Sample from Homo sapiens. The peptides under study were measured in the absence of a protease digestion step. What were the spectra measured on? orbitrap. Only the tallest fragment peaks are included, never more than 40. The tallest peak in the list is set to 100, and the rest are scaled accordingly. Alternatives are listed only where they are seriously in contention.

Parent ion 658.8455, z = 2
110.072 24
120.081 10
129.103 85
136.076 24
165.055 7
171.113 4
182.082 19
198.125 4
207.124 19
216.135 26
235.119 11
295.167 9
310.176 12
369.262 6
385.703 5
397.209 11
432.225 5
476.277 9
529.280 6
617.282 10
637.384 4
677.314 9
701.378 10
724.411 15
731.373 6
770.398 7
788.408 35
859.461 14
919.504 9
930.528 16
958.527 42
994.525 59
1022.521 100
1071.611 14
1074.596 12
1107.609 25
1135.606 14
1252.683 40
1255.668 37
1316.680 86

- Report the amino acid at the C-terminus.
  Tyrosine, i.e. Y.

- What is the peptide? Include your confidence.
    AVRGGLM[Oxidation]SPHLY, probability 0.99

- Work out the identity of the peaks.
  y_1 = 182.082 | y_2 = 295.167 | y_3 = 432.225 | y_4 = 529.280 | b_2 = 171.113 | b_7 = 701.378 | b_8 = 788.408 | b_10 = 1022.521 | b_11 = 1135.606 | b_7-CH4SO = 637.384 | b_8-CH4SO = 724.411 | b_8-H2O = 770.398 | b_8-H2O 2+ = 385.703 | b_10-CH4SO = 958.527 | b_11-CH4SO = 1071.611 | a_10 = 994.525 | a_11 = 1107.609 | precursor = 1316.680 | imm H = 110.072 | imm Y = 136.076

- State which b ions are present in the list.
  b2, b7, b8, b10 and b11.